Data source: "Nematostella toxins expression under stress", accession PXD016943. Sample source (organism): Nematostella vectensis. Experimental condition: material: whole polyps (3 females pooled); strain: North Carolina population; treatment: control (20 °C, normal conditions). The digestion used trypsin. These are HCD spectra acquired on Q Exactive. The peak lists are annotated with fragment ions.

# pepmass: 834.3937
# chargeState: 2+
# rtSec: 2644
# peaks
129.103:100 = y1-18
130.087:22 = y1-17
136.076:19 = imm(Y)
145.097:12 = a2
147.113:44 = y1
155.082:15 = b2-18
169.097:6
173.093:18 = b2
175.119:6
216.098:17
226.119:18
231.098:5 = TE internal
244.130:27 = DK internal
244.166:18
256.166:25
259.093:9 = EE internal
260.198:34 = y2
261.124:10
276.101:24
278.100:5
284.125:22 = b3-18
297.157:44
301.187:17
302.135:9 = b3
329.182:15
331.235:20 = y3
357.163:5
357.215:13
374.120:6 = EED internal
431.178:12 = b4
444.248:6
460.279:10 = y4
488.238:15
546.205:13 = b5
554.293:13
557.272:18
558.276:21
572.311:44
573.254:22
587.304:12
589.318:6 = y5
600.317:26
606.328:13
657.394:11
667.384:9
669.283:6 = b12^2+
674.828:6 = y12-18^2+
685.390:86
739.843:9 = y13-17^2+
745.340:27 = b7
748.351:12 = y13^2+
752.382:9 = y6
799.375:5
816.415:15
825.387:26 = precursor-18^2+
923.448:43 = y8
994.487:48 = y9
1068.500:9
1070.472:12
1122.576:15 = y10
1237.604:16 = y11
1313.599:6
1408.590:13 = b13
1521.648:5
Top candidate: ATEEDKAGNYEEALK (secure, 99%)
Calculated monoisotopic mass: 1666.7686 Da; Protein's organism: Nematostella vectensis; Neutral mass: 1666.773 Da; Residues whose order the peaks leave open: A1-T2, G8-N9